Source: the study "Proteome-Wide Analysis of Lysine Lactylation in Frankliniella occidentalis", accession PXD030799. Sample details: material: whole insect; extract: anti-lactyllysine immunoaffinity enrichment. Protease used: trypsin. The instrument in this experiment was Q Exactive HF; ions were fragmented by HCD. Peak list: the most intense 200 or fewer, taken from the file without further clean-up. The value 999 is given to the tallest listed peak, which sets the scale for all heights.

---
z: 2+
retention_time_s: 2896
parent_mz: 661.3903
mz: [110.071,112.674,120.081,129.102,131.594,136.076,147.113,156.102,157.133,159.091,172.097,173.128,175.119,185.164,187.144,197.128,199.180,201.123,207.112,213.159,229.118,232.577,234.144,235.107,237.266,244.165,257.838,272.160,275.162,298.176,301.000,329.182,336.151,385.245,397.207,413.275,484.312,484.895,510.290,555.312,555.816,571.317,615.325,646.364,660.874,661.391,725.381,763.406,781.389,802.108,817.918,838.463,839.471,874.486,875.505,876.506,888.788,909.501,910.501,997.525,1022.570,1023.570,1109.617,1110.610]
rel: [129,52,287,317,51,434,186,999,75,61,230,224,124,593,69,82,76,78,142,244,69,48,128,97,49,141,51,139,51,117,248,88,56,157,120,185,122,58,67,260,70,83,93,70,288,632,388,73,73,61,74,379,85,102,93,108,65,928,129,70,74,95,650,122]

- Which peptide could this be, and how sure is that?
  LVK[Lactyl]ALSQLYSK - fairly high, 90%

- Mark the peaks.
  909.501 → y8
1109.617 → y9
661.391 → parent++
185.164 → a2
136.076 → immonium Y
725.381 → y6
838.463 → y7
129.102 → y1-H2O
555.312 → y9++
213.159 → b2
173.128 → internal LS-CO
147.113 → y1
413.275 → b3
385.245 → internal K[Lactyl]AL
244.165 → internal K[Lactyl]A-CO
272.160 → internal K[Lactyl]A
910.501 → y8 13C
234.144 → y2
484.312 → b4
397.207 → y3
329.182 → internal LSQ
839.471 → y7 13C
201.123 → internal LS
555.816 → y9++ 13C
510.290 → y4

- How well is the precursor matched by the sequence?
  +0.6 ppm, based on a calculated m/z of 661.3899.